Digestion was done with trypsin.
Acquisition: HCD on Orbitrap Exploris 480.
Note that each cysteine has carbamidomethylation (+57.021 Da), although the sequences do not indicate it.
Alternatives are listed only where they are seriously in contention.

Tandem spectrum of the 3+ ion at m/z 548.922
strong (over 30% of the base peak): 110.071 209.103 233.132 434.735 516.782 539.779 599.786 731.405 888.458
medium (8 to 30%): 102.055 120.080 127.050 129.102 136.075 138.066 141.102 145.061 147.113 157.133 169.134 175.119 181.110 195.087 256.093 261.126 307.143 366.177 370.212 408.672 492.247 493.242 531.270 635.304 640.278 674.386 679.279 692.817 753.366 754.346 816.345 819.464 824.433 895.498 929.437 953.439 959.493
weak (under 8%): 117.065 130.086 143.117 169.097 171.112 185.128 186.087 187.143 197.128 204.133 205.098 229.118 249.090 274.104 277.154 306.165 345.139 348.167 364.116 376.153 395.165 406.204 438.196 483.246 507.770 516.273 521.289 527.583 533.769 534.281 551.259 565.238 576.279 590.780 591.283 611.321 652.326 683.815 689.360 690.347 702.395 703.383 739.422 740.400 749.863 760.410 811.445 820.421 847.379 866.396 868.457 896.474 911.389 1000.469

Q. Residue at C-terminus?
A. It is lysine (K).

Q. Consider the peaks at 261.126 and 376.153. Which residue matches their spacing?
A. The distance between the peaks is 115.027, which fits the residue mass of aspartate (D), 115.027.

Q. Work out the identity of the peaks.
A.
mz,ion
147.11,y1+ +K
204.13,y2+ +G
565.24,y5+ +NCS
679.28,y6+ +N
816.35,y7+ +H
408.67,y7++
929.44,y8+ +L
1000.47,y9+ +A
551.26,y10++ +T
599.79,y11++ +P
635.30,y12++ +A
692.82,y13++ +D
261.13,b2+ +M(ox)L
376.15,b3+ +D
129.10,y1-H2O+
130.09,y1-NH3+
590.78,y11-H2O++
591.28,y11-NH3++
683.82,y13-H2O++
197.13,b2-CH4SO+
652.33,b7-CH4SO+
233.13,a2+
110.07,imm H

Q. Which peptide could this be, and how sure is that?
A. M(ox)LDAPTALHNNCSGK
How sure: near certain
Competing matches: none close
Further peaks fit a co-eluting peptide: GSEALM(ox)SVCK, charge 2, m/z 549.25; its peaks: b2+ 145.06, b3+ 274.10, y2+ 307.14, b4+ 345.14, y4+ 493.24, y5+ 640.28, y6+ 753.37, y8+ 953.44